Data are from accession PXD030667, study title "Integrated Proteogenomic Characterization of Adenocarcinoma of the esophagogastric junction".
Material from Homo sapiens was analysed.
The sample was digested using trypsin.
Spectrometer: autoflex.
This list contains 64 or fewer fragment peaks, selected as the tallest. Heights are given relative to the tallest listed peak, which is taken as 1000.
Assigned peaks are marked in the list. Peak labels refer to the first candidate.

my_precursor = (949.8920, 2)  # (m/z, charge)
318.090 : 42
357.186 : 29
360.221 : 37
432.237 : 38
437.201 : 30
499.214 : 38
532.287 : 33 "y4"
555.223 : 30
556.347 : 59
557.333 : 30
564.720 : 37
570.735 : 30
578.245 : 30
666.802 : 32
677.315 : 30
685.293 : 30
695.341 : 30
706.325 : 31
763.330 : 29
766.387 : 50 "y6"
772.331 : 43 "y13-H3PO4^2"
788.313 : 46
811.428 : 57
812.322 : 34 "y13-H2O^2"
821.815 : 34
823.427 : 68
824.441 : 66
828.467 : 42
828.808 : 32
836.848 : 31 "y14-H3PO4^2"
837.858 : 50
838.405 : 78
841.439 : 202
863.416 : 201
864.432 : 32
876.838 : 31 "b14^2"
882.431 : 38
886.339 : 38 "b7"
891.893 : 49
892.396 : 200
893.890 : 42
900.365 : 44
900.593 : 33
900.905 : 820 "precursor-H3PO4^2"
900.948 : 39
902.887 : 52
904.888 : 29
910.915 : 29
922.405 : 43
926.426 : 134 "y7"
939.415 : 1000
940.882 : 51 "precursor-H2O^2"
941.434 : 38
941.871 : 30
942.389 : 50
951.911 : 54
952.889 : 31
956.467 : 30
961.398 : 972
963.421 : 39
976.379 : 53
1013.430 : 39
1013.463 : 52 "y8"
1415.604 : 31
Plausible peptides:
1. KEEGS(+79.97)FQSC(+57.02)SFC(+57.02)KPK [0.95]
Calculated monoisotopic mass: 1897.7740 Da; Error: -2.4 ppm; From protein: Gremlin-1 (GREM1, O60565); Measured neutral mass: 1897.769 Da